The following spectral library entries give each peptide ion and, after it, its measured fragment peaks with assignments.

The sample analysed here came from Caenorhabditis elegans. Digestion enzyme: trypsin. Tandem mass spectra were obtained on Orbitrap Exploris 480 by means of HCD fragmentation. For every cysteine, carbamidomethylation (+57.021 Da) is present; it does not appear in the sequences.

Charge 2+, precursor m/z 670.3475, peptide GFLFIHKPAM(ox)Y
(120.080 | 22) (imm F)
(129.101 | 5)
(159.091 | 8)
(175.118 | 5)
(177.101 | 11) (a2)
(199.107 | 9)
(205.096 | 15) (b2)
(227.102 | 16)
(233.163 | 7)
(249.122 | 27)
(261.158 | 5)
(266.158 | 7)
(277.117 | 78)
(318.179 | 20) (b3)
(329.114 | 4) (y2)
(355.159 | 7)
(376.186 | 6)
(465.248 | 6) (b4)
(481.236 | 11)
(481.738 | 35)
(482.240 | 53)
(497.205 | 10) (y4)
(531.775 | 7)
(607.316 | 13)
(608.320 | 20)
(625.302 | 9) (y5)
(638.347 | 5) (precursor-CH4SO²⁺)
(735.369 | 13)
(736.372 | 19)
(737.377 | 19)
(762.362 | 14) (y6)
(864.417 | 5)
(865.414 | 14)
(875.439 | 6) (y7)
(961.471 | 23)
(962.471 | 67)
(963.473 | 100)
(1022.509 | 5) (y8)
(1061.552 | 5)
(1062.542 | 8)
Conf.: 99%

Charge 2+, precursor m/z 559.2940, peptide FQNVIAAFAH
(120.080 | 100) (imm F)
(156.076 | 39) (y1)
(165.102 | 45)
(185.129 | 8) (IA internal)
(227.113 | 18) (y2)
(243.109 | 10) (QN internal)
(259.106 | 10) (b2-NH3)
(276.132 | 36) (b2)
(313.747 | 8)
(361.184 | 10) (AAFA internal)
(390.176 | 12) (b3)
(445.217 | 14) (y4)
(469.269 | 8)
(484.633 | 8)
(516.256 | 19) (y5)
(555.246 | 7)
(629.333 | 23) (y6)
(728.420 | 11)
(842.449 | 21) (y8)
(981.450 | 8)
Conf.: 99%

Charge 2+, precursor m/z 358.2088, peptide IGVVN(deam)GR
(120.080 | 22)
(129.102 | 12)
(130.086 | 5)
(136.075 | 16)
(143.117 | 4) (a2)
(147.112 | 6)
(153.581 | 11)
(157.132 | 14)
(158.092 | 5) (y1-NH3)
(169.132 | 6)
(171.111 | 22) (b2)
(171.148 | 4)
(175.118 | 25) (y1)
(190.623 | 22)
(203.115 | 9)
(212.104 | 8)
(220.141 | 19)
(232.139 | 43) (y2)
(254.124 | 22)
(270.179 | 6) (b3)
(271.149 | 29)
(294.150 | 9)
(308.175 | 24)
(347.165 | 29) (y3)
(368.201 | 6)
(385.186 | 8)
(439.276 | 18)
(446.233 | 34) (y4)
(467.270 | 26)
(476.259 | 44)
(479.263 | 6)
(486.302 | 8)
(530.300 | 14)
(545.303 | 16) (y5)
(587.292 | 20)
(588.288 | 6)
(602.322 | 100) (y6)
(605.301 | 17)
(615.343 | 17)
(746.418 | 5)
Conf.: 99%